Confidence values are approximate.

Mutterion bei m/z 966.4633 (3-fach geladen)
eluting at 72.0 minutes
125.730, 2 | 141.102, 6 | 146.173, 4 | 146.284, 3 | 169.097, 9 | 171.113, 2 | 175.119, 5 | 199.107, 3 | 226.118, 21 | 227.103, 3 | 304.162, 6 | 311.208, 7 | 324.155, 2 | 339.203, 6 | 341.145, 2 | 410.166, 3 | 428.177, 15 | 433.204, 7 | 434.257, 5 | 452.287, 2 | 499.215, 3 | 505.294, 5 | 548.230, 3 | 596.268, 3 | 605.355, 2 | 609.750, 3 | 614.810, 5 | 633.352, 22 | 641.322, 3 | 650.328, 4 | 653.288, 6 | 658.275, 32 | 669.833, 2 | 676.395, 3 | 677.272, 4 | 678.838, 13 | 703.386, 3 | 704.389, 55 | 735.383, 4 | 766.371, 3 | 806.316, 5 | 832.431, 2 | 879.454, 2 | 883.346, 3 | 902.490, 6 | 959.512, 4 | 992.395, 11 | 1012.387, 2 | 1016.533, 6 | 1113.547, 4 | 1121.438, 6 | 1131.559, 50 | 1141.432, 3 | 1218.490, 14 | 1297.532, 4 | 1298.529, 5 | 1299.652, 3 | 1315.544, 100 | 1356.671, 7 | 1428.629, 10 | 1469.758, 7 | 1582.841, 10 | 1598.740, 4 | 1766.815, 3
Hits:
#1 [TMTpro]-EAQAPTGGDPAGLLPPEWEEDEER (99%)
Chemical formula: C119[13C]7H190N30[15N]2O46
Monoisotopic mass: 2896.3688 Da
Error: -0.2 ppm
Share of listed intensity explained: 86%
Protein: Charged multivesicular body protein 7 (Chmp7, Q8R1T1)
Protein positions: 7-30
Species: Mus musculus
Observed mass: 2896.368 Da
Order not shown by the fragments: P5-T6, P10-A11
Peaks accounted for: 1315.544 is y10+ | 704.389 is b4+ | 1131.559 is b9+ | 658.275 is y10++ | 633.352 is b3+ | 226.118 is int PAG | 428.177 is int PTGGD | 1218.490 is y9+ | 992.395 is y7+ | 1428.629 is y11+ | 1582.841 is b14+ | 169.097 is int AP | 433.204 is y3+ | 1469.758 is b13+ | 1356.671 is b12+ | 1016.533 is b8+ | 339.203 is int PAGL | 902.490 is b6+ | 1121.438 is y8+ | 141.102 is int AP-CO | 304.162 is y2+ | 175.119 is y1+ | 434.257 is b1+ | 1298.529 is y10-H2O+ isotope | 505.294 is b2+ | 806.316 is y6+ | 1113.547 is b9-H2O+ | 1598.740 is y13+ | 959.512 is b7+ | 1297.532 is y10-H2O+ | 677.272 is y5+ | 199.107 is int PT | 676.395 is a4+ | 609.750 is y9++ | 227.103 is int PE | 548.230 is y4+ | 1766.815 is y15+ | 1299.652 is b11+ | 605.355 is a3+ | 324.155 is int PPE | 452.287 is int PAGLL | 171.113 is int GL | 341.145 is int GDPA

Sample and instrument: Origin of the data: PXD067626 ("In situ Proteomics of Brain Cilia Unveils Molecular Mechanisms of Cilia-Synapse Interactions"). Species sampled: Mus musculus. Conditions of this sample: extract: streptavidin-enriched biotinylated proteins; fraction: fraction 3. The protein sample was treated with trypsin for digestion. The experiment used HCD for fragmentation.